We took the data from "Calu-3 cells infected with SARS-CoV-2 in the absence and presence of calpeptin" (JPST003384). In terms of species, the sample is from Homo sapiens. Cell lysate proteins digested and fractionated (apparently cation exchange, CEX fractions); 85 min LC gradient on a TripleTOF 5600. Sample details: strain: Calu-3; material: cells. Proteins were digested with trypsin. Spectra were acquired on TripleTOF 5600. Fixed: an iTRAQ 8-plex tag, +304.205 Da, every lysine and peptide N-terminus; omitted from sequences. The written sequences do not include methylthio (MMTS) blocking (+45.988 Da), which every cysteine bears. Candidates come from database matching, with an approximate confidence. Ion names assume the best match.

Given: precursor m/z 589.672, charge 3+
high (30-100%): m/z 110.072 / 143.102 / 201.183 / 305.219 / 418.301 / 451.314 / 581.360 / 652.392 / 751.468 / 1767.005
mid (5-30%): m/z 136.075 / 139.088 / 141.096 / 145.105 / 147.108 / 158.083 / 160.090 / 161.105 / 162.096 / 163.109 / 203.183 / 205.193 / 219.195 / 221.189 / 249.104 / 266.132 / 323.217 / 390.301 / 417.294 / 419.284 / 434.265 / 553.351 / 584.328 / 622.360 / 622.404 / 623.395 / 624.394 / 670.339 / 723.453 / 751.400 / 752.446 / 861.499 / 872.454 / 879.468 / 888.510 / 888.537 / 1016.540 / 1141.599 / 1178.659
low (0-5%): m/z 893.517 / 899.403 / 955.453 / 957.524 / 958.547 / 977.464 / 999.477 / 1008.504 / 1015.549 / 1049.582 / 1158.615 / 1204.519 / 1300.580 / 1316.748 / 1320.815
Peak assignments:
- 110.072: immonium H
- 136.075: immonium Y
- 390.301: a1+
- 418.301: b1+
- 451.314: y1+
- 581.360: b2+
- 624.394: a3+
- 652.392: b3+
- 751.468: b4+
- 879.468: y5+
- 888.537: b5+
- 1016.540: y6+
- 1767.005: precursor+
Call: LYAVHQEGNK, near certain
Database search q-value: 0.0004 | Protein: T-complex protein 1 subunit theta (CCT8, P50990) | Taxon: Homo sapiens | Neutral mass: 1765.994 Da